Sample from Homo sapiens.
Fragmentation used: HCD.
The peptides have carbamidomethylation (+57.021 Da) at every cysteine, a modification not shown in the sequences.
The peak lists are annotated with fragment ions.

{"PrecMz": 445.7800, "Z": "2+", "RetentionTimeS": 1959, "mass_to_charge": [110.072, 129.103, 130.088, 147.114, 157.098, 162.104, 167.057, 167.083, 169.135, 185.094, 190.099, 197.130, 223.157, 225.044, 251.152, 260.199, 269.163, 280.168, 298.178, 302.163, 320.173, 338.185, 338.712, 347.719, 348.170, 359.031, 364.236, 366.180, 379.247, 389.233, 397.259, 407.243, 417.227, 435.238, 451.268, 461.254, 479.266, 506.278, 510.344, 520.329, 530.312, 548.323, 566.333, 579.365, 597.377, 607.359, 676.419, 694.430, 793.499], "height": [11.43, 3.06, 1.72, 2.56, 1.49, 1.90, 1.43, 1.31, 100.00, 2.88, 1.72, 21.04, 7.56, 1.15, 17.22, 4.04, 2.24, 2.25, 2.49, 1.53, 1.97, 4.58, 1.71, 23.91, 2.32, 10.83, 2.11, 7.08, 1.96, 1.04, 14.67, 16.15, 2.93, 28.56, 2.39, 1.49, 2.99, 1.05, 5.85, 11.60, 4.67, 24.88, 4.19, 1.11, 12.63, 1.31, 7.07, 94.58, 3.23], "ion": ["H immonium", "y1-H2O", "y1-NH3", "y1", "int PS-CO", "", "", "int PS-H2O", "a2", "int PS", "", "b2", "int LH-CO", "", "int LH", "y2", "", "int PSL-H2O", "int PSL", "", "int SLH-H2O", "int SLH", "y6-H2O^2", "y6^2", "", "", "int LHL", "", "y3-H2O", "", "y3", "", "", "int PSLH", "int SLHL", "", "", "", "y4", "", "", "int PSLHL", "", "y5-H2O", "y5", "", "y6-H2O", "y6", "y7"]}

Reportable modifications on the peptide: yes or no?
No, there is none to report.

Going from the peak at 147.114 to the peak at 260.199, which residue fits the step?
The separation is 113.085, consistent with leucine or isoleucine (L/I) at residue mass 113.084.

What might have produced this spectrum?
PVPSLHLK
Probability: 99%

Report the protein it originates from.
Adipose-secreted signaling protein (ADISSP, Q9GZN8), residues 84 to 91.

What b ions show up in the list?
b2.